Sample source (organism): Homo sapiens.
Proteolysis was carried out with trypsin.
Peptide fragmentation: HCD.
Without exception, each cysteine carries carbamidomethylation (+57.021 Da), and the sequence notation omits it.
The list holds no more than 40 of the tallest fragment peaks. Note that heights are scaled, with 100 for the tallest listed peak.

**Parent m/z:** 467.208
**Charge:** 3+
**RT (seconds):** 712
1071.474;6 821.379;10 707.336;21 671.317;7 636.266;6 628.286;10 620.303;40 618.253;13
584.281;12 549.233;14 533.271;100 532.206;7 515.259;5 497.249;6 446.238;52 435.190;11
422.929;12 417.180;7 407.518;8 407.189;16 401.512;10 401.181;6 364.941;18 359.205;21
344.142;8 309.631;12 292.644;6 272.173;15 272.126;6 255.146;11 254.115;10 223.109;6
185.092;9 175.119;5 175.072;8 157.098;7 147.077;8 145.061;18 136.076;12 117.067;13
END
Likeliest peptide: GSPSSYNSSSSSPR (99%)
PTMs: none; Formula: C55H86N18O25; Calculated mass: 1398.6012 Da; Matched intensity: 73%; Protein's organism: Homo sapiens; Observed mass: 1398.602 Da; Stretches of unproven order: G1-S2, P3-S4, S5-Y6
Fragment matches: a(2)+ (117.067), immonium Y (136.076), b(2)+ (145.061), internal SS-CO (147.077), internal SP-CO (157.098), internal SS (175.072), y(1)+ (175.119), internal SP (185.092), internal SPS-H2O (254.115), y(2)-NH3+ (255.146), internal SPS (272.126), y(2)+ (272.173), y(3)+ (359.205), internal PSSY (435.190), y(4)+ (446.238), y(5)-H2O+ (515.259), y(5)+ (533.271), internal PSSYN (549.233), y(6)+ (620.303), y(12)++ (628.286), internal PSSYNS (636.266), y(7)+ (707.336), y(8)+ (821.379), y(10)+ (1071.474)